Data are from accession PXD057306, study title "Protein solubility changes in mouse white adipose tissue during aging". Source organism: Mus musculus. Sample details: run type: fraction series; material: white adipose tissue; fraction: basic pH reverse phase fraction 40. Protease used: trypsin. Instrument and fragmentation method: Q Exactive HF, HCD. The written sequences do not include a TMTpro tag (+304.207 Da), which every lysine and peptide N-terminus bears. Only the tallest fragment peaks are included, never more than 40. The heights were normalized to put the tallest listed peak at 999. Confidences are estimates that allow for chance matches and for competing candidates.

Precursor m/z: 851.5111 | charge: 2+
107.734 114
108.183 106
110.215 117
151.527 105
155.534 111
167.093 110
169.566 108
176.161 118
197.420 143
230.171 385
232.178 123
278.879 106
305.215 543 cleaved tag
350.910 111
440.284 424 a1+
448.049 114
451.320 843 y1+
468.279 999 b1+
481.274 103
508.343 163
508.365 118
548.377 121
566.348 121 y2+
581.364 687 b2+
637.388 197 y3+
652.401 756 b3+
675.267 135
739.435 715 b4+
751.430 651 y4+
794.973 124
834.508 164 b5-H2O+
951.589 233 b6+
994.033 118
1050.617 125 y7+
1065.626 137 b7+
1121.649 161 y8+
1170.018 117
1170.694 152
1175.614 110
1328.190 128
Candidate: YIASLVNADK (confident)
Mods: only the fixed ones
Calculated mass: 1700.9958 Da
Mass error: +6.9 ppm
Explained intensity: 67%
Bonds covered: 8 of 9
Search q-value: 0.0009
Species: Mus musculus
Observed mass: 1701.008 Da